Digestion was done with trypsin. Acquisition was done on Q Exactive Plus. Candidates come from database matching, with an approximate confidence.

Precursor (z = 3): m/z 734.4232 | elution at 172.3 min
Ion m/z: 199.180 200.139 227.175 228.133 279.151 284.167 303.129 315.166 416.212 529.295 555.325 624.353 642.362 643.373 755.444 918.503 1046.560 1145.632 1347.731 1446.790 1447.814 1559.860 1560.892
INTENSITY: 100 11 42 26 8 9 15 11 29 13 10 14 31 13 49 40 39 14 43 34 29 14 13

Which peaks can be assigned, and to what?
284.167 [y2] | 555.325 [y5] | 642.362 [y6] | 755.444 [y7] | 918.503 [y8] | 1046.560 [y9] | 1145.632 [y10] | 1347.731 [y12] | 1446.790 [y13] | 1559.860 [y14] | 227.175 [b2] | 529.295 [b5] | 624.353 [y6-18] | 199.180 [a2] | 200.139 [internal NI-28] | 228.133 [internal NI] | 303.129 [internal TSN] | 315.166 [internal SNI] | 416.212 [internal LTSN]

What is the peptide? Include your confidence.
#1 LLTSNIIVTTVQYLSSALHK: 99%

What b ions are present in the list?
b2 and b5.

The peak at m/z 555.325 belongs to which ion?
The peak at m/z 555.325 is y5: the last 5 residues (SALHK), charge 1+.

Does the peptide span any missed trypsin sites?
No missed cleavages.